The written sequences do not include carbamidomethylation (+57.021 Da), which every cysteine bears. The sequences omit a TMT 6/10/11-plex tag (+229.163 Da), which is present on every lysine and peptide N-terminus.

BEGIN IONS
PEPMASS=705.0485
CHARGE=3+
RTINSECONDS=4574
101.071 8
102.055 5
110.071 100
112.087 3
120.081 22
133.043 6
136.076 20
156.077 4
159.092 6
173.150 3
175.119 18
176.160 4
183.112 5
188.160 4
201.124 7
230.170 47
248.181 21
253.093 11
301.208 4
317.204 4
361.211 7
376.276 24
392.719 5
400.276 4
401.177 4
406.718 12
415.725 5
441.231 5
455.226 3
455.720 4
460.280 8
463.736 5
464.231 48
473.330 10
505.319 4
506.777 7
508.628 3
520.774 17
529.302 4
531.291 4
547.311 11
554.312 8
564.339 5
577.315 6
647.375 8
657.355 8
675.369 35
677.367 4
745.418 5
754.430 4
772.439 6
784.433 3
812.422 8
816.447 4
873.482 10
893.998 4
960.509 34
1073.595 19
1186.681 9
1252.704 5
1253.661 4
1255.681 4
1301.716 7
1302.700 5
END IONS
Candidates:
#1 MVSQHN(+0.98)LISGATLINER (very strong, 99%)
Modified residues: deamidation on N6 | Elemental formula: C87[13C]4H154N25[15N]O29S | Error: +1.7 ppm | Organism: Bos taurus | Order taken from the database: G10-A11, T12-L13, I14-E16
Fragment assignments: 110.071 [imm H], 464.231 [b6++], 230.170 [whole tag], 675.369 [b4+], 960.509 [y9+], 1073.595 [y10+], 175.119 [y1+], 520.774 [b7++], 406.718 [b5++], 253.093 [int HN(+0.98)], 547.311 [b3+], 873.482 [y8+], 1186.681 [y11+], 460.280 [b2+], 657.355 [b4-H2O+], 647.375 [a4+], 101.071 [imm Q], 812.422 [b5+], 1301.716 [y12+], 201.124 [int IS], 361.211 [b1+], 577.315 [b8++], 102.055 [imm E], 183.112 [int IS-H2O], 745.418 [y6+], 529.302 [b3-H2O+], 401.177 [y3-NH3+], 455.720 [b6-NH3++], 531.291 [y4+], 784.433 [a5+], 112.087 [imm R-NH3], 455.226 [b6-H2O++]

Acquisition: Sample source (organism): Bos taurus. Recorded for this sample: material: serum; time: 12-24 h after calving; mixed groups: retained placenta and physiologic puerperium samples plus pooled internal standard. The enzyme used for digestion was trypsin. Spectra were acquired on Q Exactive.